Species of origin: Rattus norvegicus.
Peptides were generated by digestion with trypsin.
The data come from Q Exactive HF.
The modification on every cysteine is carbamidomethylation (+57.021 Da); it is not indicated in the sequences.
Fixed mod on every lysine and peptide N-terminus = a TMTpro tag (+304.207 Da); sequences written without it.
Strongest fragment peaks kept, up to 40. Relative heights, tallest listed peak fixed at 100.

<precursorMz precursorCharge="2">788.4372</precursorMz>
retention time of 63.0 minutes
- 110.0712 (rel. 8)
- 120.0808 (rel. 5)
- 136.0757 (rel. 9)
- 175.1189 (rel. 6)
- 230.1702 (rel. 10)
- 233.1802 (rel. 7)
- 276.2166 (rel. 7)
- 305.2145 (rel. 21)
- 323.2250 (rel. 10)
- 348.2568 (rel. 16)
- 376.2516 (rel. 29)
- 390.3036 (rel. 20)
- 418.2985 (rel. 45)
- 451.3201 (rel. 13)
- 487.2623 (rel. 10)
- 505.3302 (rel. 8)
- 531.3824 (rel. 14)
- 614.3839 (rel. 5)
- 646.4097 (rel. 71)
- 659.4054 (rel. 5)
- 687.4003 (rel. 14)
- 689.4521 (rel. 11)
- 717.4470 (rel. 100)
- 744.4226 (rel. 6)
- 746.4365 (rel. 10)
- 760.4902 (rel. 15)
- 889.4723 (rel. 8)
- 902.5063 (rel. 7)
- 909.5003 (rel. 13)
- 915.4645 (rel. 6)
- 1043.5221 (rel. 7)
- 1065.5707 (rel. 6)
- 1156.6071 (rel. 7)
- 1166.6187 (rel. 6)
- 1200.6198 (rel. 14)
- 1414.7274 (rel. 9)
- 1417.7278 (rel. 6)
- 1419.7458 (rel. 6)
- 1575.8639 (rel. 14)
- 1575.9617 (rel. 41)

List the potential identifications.
#1 APVDGW(diox)YK - 0.90

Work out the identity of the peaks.
376.25 b1+ | 305.21 cleaved tag | 348.26 a1+ | 687.40 b4+ | 1200.62 y7+ | 1575.86 p+ | 451.32 y1+ | 136.08 Y immonium | 889.47 y4+ | 744.42 b5+ | 659.41 a4+ | 614.38 y2+

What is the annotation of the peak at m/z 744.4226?
m/z 744.4226 is labelled b5+, which refers to the first 5 residues (APVDG), charge 1+.